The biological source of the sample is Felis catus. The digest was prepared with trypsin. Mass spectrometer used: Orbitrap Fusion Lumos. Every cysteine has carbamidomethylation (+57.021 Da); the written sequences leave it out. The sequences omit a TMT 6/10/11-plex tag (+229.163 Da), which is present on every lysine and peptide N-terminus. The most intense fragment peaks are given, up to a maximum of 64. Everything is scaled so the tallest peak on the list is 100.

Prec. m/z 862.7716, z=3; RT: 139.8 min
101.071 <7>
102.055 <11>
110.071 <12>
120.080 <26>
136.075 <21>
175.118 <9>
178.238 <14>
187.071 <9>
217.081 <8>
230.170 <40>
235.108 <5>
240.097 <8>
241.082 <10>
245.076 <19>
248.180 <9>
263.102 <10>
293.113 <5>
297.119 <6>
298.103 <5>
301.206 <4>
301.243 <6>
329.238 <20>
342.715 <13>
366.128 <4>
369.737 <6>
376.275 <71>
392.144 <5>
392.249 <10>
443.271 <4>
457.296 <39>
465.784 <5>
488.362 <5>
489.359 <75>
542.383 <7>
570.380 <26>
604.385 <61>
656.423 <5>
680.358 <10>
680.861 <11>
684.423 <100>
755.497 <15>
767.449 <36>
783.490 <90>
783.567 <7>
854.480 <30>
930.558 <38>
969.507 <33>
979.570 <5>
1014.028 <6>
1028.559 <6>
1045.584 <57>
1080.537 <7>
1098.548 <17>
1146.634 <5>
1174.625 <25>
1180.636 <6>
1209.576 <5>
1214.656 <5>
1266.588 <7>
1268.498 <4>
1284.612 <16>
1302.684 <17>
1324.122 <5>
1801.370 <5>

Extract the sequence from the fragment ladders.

The precursor appears at m/z 862.7716 with charge 3+; its neutral mass is 2585.293 Da.

y ions read from the C-terminal end; the starting point is water plus a proton (19.018):
y1 376.275: +357.257 = K(+229.16)
y2 489.359: +113.084 = L/I
y3 604.385: +115.026 = D
y4 767.449: +163.064 = Y
y5 854.480: +87.031 = S
y6 969.507: +115.027 = D
y7 1098.548: +129.041 = E
y? 1284.612: +186.064 = a gap that could be W, or A + D, or E + G
Remaining mass between the last y ion and MH+: 1301.69 = a gap, not read here

b series from the N-terminal end, starting value H+ (1.007):
b1 329.238: +328.231 = V with the terminal +229.16
b2 457.296: +128.058 = Q
b3 570.380: +113.084 = L/I
b4 684.423: +114.043 = N
b5 783.490: +99.067 = V
b6 930.558: +147.068 = F
b7 1045.584: +115.026 = D
b8 1174.625: +129.041 = E
b9 1302.684: +128.059 = Q

Result: VQLNVFDEQ{186.064}EDSYDLK, incomplete where a mass is shown. Read L as L or I.

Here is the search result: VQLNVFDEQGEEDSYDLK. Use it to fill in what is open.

186.064: GE, 186.064 by calculation
The whole peptide comes to 2585.290 Da, against 2585.293 measured.

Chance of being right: 99%
Fragment annotation:
- b(4), 684.423
- b(5), 783.490
- y(2), 489.359
- y(1), 376.275
- y(3), 604.385
- b(7), 1045.584
- whole tag, 230.170
- b(2), 457.296
- b(6), 930.558
- y(4), 767.449
- y(6), 969.507
- y(5), 854.480
- b(3), 570.380
- F immonium, 120.080
- b(8), 1174.625
- Y immonium, 136.075
- b(1), 329.238
- internal-DE, 245.076
- y(7), 1098.548
- b(9), 1302.684
- y(9), 1284.612
- a(5), 755.497
- E immonium, 102.055
- internal-FD, 263.102
- internal-GE, 187.071
- internal-DE-CO, 217.081
- y(7)-H2O, 1080.537
- Q immonium, 101.071
- a(3), 542.383
- b(7)-NH3, 1028.559
- a(1), 301.243
- internal-FDE, 392.144
- a(8), 1146.634
- internal-FD-CO, 235.108
- a(4), 656.423
- y(8)-H2O, 1209.576
- internal-DSY, 366.128